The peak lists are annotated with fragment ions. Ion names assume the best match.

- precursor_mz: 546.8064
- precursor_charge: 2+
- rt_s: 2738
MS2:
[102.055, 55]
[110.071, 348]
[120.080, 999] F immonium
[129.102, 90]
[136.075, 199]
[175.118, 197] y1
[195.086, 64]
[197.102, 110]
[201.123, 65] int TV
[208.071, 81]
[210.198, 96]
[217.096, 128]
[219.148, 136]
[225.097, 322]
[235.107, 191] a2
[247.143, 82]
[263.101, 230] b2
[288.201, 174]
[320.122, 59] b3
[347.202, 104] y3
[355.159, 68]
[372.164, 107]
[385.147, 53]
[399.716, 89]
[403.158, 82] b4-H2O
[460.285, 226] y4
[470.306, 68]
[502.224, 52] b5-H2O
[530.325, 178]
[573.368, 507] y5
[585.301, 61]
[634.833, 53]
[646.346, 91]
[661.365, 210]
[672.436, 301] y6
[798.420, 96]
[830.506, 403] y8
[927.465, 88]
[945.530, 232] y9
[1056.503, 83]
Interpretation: FDGTVILTAR
ID confidence: 0.99
Calculated monoisotopic mass: 1091.5975 Da | Mass error: +0.7 ppm | Measured neutral mass: 1091.598 Da | Residues whose order the peaks leave open: T8-A9

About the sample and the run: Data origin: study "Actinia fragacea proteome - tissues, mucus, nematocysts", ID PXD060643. Sample species: Actinia fragacea. The sample: extract: SDT buffer protein extract, trypsin digest. The enzyme used for digestion was trypsin. Spectra from Q Exactive HF.